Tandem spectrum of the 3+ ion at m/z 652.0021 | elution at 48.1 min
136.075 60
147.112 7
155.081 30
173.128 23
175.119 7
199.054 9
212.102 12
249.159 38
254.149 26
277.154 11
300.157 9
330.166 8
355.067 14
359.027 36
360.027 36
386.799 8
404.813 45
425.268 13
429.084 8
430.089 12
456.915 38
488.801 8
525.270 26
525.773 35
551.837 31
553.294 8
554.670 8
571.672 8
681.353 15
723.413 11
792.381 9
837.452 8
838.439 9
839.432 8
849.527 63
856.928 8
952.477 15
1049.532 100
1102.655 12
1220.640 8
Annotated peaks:
175.119,y1+
723.413,y6+
838.439,y7+
952.477,y8+
1049.532,y9+
525.270,y9++
839.432,y15++
277.154,b2+
792.381,b7+
249.159,a2+
300.157,int LEG
330.166,int TDL
136.075,Imm-Y
Top hit: IYTDLEGIPNDGSYIKR
Probability: 90%
Molecular formula: C87H136N22O29
Theoretical neutral mass: 1952.9844 Da
Cleavages seen: 7 of 16
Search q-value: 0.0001
Source protein: RNA polymerase I termination factor (NSI1, Q12457)
Protein's organism: Saccharomyces cerevisiae

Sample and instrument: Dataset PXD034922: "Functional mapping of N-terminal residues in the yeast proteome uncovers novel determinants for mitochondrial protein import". The sample is from Saccharomyces cerevisiae. Recorded for this sample: strain: BY4741; material: cells; genotype: NAT3-protein A tagged; treatment: bait Nat3p (NatB); extract: IgG affinity purification of translating ribosomes (sel-TRAP). The enzyme used for digestion was trypsin. Which instrument and fragmentation? Q Exactive and HCD.